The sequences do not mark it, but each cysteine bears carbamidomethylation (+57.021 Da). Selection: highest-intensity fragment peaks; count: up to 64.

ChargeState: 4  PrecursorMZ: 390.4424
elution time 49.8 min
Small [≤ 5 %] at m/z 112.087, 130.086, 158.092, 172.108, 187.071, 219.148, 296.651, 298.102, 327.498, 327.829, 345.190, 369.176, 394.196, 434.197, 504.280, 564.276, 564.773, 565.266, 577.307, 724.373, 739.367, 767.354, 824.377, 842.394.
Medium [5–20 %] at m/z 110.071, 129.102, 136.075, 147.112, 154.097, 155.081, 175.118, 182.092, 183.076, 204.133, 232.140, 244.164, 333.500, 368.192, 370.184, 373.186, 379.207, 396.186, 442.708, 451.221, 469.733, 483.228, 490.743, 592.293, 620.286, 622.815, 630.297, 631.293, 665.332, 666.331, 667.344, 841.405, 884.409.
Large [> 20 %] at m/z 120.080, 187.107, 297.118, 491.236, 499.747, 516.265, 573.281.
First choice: QADVFPNRDHFGR - 0.99
Intensity explained: 71% | Backbone bonds with an ion: 10 of 12 | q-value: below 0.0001 | Precursor neutral mass: 1557.740 Da | Residues whose order the peaks leave open: Q1-D3
Ions assigned:
  499.747 y8²⁺
  120.080 imm(F)
  297.118 b3-H2O
  516.265 y4
  573.281 y9²⁺
  491.236 y8-NH3²⁺
  396.186 b4-H2O
  451.221 y7²⁺
  483.228 int. PNRD
  379.207 y3
  333.500 y8³⁺
  175.118 y1
  631.293 y5
  232.140 y2
  490.743 y8-H2O²⁺
  442.708 y7-NH3²⁺
  110.071 imm(H)
  183.076 b2-NH3
  620.286 int. PNRDH
  884.409 y7-NH3
  622.815 y10²⁺
  182.092 b2-H2O
  298.102 b3-NH3
  564.773 y9-NH3²⁺
  158.092 y1-NH3
  564.276 y9-H2O²⁺
  187.071 int. AD
  767.354 int. PNRDHF
  394.196 y6²⁺
  172.108 a2
  112.087 imm(R-NH3)

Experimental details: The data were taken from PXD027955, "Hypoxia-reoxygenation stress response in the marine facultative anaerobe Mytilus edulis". Sample from Mytilus edulis. Digestion: trypsin. The spectra were recorded on Q Exactive.